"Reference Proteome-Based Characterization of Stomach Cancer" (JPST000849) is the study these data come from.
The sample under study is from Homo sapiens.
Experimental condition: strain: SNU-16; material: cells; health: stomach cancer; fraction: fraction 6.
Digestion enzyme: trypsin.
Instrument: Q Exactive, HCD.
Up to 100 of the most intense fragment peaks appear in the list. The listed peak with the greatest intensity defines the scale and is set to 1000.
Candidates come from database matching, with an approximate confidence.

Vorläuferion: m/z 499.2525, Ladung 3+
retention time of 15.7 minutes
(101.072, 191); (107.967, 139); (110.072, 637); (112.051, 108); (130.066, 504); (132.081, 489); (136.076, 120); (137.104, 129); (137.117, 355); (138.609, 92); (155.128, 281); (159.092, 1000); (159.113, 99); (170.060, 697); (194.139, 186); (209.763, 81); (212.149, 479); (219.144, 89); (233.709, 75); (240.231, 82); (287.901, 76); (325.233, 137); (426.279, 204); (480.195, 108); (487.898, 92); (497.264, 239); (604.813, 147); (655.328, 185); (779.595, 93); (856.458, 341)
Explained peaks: 159.092: imm(W) | 110.072: imm(H) | 212.149: y2 | 137.117: y1-H2O | 856.458: y8 | 155.128: y1 | 497.264: y9++ | 426.279: y4 | 101.072: imm(Q) | 194.139: y2-H2O | 655.328: y12++ | 604.813: y11++ | 325.233: y3
Likeliest peptide: WTSQHSNTQTLGK(+8.01)
Posterior probability: 0.99
Calculated monoisotopic mass: 1494.7307 Da | Error: +3.3 ppm | Share of listed intensity explained: 59% | Source protein: La-related protein 1 (LARP1, Q6PKG0) | Residues: 1084-1096 | Residues whose order the peaks leave open: S3-Q4, S6-Q9